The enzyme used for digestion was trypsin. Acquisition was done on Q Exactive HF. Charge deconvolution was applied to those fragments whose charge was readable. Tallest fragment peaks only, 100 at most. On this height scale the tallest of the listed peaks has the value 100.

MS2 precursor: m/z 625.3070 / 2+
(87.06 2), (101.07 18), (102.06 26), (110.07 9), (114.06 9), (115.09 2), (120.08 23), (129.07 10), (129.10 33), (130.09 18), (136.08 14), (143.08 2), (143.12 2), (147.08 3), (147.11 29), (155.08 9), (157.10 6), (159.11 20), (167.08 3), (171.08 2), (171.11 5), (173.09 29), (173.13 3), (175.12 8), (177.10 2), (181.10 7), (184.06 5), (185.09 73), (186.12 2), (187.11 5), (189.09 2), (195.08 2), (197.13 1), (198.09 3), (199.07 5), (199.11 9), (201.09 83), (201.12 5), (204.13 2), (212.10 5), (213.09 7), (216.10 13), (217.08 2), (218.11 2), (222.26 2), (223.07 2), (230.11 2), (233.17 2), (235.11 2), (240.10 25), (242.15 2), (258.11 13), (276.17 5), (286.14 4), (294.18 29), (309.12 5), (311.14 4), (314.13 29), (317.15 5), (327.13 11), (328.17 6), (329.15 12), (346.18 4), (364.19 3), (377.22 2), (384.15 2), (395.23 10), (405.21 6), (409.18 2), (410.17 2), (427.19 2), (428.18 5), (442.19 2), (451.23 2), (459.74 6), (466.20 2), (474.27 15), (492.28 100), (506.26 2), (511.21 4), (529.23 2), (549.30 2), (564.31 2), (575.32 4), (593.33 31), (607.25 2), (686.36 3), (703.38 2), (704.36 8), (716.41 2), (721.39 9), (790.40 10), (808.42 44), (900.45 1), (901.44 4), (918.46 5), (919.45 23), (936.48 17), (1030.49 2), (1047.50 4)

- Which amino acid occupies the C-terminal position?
  Lysine, written K.

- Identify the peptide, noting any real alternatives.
  1) (ac)-AAEQSQTPTFK | 99%

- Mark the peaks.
  101.07: Imm-Q; 102.06: Imm-E; 114.06: b1; 120.08: Imm-F; 129.10: y1-H2O; 130.09: y1-NH3; 147.11: y1; 157.10: a2; 167.08: b2-H2O; 171.11: int TP-CO; 173.09: int AE-CO; 181.10: int TP-H2O; 185.09: b2; 198.09: int QS-H2O; 199.11: int TP; 201.09: int AE; 212.10: int QT-H2O; 216.10: int QS; 230.11: int QT; 240.10: int EQ-H2O; 258.11: int EQ; 276.17: y2-H2O; 286.14: a3; 294.18: y2; 311.14: int AEQ-H2O; 314.13: b3; 317.15: int SQT; 328.17: int PTF-H2O; 329.15: int AEQ; 346.18: int PTF; 377.22: y3-H2O; 395.23: y3; 442.19: b4; 459.74: y8-H2O²⁺; 474.27: y4-H2O; 492.28: y4; 511.21: b5-H2O; 529.23: b5; 575.32: y5-H2O; 593.33: y5; 703.38: y6-H2O; 704.36: y6-NH3; 721.39: y6; 790.40: y7-H2O; 808.42: y7; 918.46: y8-H2O; 919.45: y8-NH3; 936.48: y8; 1047.50: y9-H2O

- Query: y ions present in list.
  y1, y2, y3, y4, y5, y6, y7 and y8.

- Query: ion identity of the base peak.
  It is y4 at m/z 492.28: the last 4 residues (PTFK), charge 1+.

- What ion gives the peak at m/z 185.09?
  m/z 185.09 is labelled b2, which refers to the first 2 residues (AA), charge 1+.